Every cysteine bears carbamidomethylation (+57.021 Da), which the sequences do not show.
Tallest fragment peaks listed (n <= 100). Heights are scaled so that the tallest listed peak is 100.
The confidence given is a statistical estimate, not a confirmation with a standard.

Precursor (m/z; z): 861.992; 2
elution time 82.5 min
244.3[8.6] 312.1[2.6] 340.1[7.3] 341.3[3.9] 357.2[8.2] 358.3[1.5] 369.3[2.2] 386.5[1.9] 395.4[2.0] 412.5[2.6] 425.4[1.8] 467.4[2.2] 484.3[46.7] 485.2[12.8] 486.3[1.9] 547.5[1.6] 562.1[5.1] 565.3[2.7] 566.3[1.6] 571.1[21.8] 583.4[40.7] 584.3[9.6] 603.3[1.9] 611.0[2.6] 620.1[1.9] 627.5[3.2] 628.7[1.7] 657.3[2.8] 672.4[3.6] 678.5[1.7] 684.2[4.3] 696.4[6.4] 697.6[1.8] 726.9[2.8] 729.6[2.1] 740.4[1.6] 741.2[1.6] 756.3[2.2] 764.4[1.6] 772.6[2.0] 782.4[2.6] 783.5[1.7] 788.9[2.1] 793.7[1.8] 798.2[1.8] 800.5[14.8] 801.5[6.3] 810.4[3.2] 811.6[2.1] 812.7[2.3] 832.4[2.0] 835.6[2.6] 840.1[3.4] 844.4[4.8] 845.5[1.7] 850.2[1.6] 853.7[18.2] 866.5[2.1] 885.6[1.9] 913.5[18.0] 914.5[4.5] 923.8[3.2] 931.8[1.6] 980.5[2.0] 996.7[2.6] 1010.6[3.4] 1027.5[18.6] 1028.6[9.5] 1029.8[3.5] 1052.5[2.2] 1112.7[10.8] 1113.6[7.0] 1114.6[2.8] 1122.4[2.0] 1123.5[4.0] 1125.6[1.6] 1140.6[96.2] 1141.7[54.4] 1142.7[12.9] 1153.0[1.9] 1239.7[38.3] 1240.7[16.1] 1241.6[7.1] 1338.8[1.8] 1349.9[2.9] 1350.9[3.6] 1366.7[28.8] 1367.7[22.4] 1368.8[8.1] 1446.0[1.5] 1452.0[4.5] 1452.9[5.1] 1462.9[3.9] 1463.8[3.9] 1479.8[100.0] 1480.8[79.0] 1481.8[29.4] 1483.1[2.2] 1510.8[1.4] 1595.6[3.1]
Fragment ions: 244.3 y2; 357.2 y3; 358.3 y3 M+1; 369.3 b3; 467.4 b4-NH3; 484.3 b4; 485.2 b4 M+1; 565.3 y5-H2O; 571.1 b11++; 583.4 y5; 584.3 y5 M+1; 672.4 b6; 696.4 y6; 697.6 y6 M+1; 782.4 b8-H2O; 800.5 b8; 801.5 b8 M+1; 810.4 y7; 913.5 b9; 914.5 b9 M+1; 1010.6 b10-NH3; 1027.5 b10; 1028.6 b10 M+1; 1112.7 a11; 1123.5 b11-NH3; 1140.6 b11; 1141.7 b11 M+1; 1239.7 y12; 1240.7 y12 M+1; 1366.7 b13; 1367.7 b13 M+1; 1462.9 b14-NH3; 1463.8 b14-NH3 M+1; 1479.8 b14; 1480.8 b14 M+1
Peptide call: RVLDSTGALNLPEIPK
Conf.: 99%
Modified residues: none
Calculated monoisotopic mass: 1721.9676 Da
Matched intensity: 75%
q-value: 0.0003
Source protein: Dihydrolipoyl dehydrogenase (HNR31_000918, A0A7W0BXL3)
Precursor neutral mass: 1721.969 Da
Order taken from the database: R1-L3, S5-T6, G7-A8, P12-E13, P15-K16

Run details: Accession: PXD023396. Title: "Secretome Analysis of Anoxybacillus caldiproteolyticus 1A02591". Origin (species): Thermaerobacillus caldiproteolyticus. Recorded for this sample: strain: 1A02591; material: culture supernatant (secretome); medium: casein medium (0.3% casein, 0.2% yeast extract, artificial seawater, pH 7.5); time: 12 h growth at 55°C; extract: TCA/acetone precipitated proteins, trypsin digest; genome: JAEILW000000000. The proteins had been digested by trypsin. Note that the data were acquired on LTQ Orbitrap Elite with CID fragmentation. MS2 resolution: low (0.5 m/z tolerance).